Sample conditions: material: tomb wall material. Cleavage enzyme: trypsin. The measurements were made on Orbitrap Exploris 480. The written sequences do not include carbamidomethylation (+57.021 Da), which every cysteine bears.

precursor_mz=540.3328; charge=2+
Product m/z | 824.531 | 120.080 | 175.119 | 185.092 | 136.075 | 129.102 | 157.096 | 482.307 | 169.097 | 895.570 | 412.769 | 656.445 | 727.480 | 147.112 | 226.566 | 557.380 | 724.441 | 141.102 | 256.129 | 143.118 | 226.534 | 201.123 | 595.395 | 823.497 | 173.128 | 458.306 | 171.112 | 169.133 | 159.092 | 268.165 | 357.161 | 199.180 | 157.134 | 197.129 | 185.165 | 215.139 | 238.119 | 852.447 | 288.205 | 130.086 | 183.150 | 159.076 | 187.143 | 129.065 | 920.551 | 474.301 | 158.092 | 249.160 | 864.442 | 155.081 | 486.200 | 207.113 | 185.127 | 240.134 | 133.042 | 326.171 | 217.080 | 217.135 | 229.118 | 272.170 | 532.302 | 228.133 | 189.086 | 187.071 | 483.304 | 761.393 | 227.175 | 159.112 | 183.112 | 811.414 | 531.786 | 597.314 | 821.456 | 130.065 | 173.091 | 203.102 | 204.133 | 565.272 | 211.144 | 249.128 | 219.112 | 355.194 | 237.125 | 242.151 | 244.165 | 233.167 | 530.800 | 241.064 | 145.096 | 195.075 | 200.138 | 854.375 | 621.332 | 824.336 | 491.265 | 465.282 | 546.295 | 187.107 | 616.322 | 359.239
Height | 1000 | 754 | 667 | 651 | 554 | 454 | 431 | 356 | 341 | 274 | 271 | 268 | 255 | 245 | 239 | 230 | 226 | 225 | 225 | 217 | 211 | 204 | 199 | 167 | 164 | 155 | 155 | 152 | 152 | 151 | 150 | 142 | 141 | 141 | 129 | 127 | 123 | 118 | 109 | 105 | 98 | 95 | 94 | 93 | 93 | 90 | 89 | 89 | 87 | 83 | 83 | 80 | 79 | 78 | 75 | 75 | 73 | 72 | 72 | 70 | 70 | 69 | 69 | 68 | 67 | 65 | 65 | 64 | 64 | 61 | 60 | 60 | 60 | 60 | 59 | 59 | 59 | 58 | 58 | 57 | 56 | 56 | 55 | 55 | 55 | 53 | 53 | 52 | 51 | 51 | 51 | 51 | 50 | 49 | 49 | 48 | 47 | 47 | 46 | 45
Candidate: SPAPAVVVALR (99%)
Formula: C49H86N14O13; Precursor mass error: +1.1 ppm; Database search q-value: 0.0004; Residues whose order the peaks leave open: S1-P2
Peak labels:
mz,ion
157.096,a2
158.092,y1-17
175.119,y1
185.092,b2
228.133,a3
238.119,b3-18
240.134,internal APA
256.129,b3
268.165,internal PAV
288.205,y2
359.239,y3
412.769,y8^2
458.306,y4
557.380,y5
656.445,y6
727.480,y7
824.531,y8
895.570,y9
Apparently also in the isolation window: CPVEIPPIR [z=2] - b3 357.161, y4 482.307, b4 486.200, y5 595.395, y7 823.497, y8 920.551